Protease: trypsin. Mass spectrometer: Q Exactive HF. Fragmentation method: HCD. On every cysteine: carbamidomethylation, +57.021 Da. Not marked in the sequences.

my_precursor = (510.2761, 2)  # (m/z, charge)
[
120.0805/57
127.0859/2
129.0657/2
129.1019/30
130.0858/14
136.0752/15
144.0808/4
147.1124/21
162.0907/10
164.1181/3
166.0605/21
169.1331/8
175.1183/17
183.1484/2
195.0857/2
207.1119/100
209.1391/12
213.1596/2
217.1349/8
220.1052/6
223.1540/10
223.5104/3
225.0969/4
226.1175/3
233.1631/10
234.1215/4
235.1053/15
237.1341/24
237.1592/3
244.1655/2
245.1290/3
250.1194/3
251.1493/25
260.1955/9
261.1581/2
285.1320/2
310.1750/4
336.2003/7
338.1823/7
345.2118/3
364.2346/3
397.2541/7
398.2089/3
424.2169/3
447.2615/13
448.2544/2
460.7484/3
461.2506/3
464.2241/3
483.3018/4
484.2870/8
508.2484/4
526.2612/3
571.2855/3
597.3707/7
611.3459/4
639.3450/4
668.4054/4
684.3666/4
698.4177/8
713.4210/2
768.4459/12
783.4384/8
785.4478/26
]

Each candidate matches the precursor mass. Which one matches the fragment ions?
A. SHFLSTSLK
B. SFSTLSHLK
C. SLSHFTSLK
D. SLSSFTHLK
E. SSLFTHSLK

Option B. b and y ions matched: 3 for A, 8 for B, 2 for C, 3 for D and 3 for E.

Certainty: 99%
Interpreted peaks: 147.1124 = y1; 260.1955 = y2; 397.2541 = y3; 484.2870 = y4; 597.3707 = y5; 698.4177 = y6; 785.4478 = y7; 235.1053 = b2; 129.1019 = y1-H2O; 130.0858 = y1-NH3; 207.1119 = a2; 223.1540 = int(HL-CO); 225.0969 = int(SH); 251.1493 = int(HL); 338.1823 = int(LSH); 120.0805 = F immonium